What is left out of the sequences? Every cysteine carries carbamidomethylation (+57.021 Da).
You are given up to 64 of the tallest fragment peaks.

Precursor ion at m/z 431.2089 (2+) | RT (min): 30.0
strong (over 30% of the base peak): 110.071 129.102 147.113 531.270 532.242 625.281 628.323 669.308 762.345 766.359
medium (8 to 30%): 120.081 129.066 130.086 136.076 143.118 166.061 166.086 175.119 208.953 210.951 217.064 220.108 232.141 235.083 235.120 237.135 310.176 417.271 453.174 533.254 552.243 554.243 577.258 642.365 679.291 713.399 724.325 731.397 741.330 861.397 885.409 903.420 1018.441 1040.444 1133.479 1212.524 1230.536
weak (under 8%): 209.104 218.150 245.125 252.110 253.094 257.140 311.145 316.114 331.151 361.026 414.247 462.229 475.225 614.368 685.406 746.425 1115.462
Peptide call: VHADEYK (confidence 0.95)
Mods: none
Molecular formula: C38H56N10O13
Calculated mass: 860.4028 Da
Precursor mass error: +0.5 ppm
Explained intensity: 34%
Cleavages seen: 5 of 6
Cleavage: one end was not made by the enzyme
Interpreted peaks: {"110.07": "H immonium", "129.10": "y1-H2O", "130.09": "y1-NH3", "136.08": "Y immonium", "147.11": "y1", "237.14": "b2", "310.18": "y2", "316.11": "ADE internal", "453.17": "HADE internal", "552.24": "b5", "554.24": "y4", "625.28": "y5", "762.35": "y6"}

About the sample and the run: Proteolytic enzyme: trypsin. What were the spectra measured on? Orbitrap Exploris 480.